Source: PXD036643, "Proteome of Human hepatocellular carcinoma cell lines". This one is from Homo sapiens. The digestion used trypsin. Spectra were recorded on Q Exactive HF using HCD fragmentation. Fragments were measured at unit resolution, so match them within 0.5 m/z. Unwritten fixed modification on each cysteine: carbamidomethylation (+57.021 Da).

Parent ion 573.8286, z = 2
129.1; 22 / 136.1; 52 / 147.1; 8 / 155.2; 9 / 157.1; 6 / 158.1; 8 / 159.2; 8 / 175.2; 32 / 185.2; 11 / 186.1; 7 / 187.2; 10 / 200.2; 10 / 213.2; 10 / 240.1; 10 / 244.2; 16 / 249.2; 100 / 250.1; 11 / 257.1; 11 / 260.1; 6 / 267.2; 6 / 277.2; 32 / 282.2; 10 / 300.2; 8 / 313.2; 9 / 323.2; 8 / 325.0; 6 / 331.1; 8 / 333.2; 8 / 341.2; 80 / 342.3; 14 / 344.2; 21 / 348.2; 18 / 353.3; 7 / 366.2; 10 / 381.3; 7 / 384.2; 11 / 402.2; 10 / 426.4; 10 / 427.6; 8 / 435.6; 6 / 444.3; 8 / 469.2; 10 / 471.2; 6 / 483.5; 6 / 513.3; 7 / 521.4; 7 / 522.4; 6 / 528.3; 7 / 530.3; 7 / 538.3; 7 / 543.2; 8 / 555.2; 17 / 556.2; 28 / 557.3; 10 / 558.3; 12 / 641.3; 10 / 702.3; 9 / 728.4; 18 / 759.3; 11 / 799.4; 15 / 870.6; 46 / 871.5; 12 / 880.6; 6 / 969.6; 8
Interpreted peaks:
mz,ion
147.1,y1
244.2,y2
341.2,y3
469.2,y4
641.3,y6
728.4,y7
799.4,y8
870.6,y9
277.2,b2
348.2,b3
129.1,y1-H2O
323.2,y3-H2O
260.1,b2-NH3
249.2,a2
871.5,y9 M+1
Call: YIAASTAKPPK (confidence 99%)
Molecular formula: C53H87N13O15; Monoisotopic mass: 1145.6445 Da; Precursor mass error: -1.6 ppm; Explained intensity: 43%; Cleavages seen: 8 of 10; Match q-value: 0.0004; Peptide ends: one end was not made by the enzyme; Order not shown by the fragments: Y1-I2, T6-A7